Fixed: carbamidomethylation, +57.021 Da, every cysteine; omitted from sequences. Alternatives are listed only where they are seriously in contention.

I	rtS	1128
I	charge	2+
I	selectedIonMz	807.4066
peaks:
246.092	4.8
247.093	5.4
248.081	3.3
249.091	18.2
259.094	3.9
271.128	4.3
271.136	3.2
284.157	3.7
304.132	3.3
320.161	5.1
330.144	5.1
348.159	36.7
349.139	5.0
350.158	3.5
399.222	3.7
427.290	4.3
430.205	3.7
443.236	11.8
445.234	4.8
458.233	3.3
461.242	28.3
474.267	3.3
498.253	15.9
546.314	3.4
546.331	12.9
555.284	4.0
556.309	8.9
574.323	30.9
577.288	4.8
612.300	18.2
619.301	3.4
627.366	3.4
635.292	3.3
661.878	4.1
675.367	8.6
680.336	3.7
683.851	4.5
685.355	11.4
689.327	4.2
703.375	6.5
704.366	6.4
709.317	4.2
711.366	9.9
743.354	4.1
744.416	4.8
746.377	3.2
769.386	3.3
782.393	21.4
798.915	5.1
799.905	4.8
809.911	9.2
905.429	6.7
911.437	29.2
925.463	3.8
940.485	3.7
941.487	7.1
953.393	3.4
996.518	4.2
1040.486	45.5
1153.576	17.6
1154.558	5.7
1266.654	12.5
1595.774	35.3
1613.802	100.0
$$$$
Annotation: b2 = 249.091, internal EE = 259.094, a3 = 320.161, b3-H2O = 330.144, b3 = 348.159, internal TVLL = 427.290, b4-H2O = 443.236, b4 = 461.242, y4 = 498.253, a5 = 546.331, b5-H2O = 556.309, b5 = 574.323, y10²⁺ = 577.288, y5 = 612.300, b6-H2O = 685.355, b6 = 703.375, y6 = 711.366, y7 = 782.393, y8 = 911.437, y9 = 1040.486, y10 = 1153.576, y11 = 1266.654, precursor = 1613.802
Possible sequences:
#1 M[+15.9949]TVLLEEAVNSYTK (very high)
PTMs: oxidation on M1 | Elemental formula: C70H116N16O25S | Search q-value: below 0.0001 | Protein: Tetratricopeptide TPR_2 repeat protein (Amuc_0544, B2UP12) | Taxon: Akkermansia muciniphila | Precursor neutral mass: 1612.799 Da | Order not shown by the fragments: M1-T2, S11-K14

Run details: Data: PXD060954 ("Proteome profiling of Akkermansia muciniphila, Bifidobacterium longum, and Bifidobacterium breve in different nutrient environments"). The material is from Akkermansia muciniphila ATCC BAA-835. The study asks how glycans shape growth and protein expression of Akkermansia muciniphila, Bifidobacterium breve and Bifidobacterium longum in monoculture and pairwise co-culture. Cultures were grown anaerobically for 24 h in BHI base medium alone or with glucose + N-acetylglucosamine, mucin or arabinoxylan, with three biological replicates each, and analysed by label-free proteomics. Conditions of this sample: strain: ATCC BAA-835; treatment: monoculture; medium: BHI base medium; material: cell pellet; time: 24 h. For digestion, trypsin was used. Data acquired on timsTOF Pro.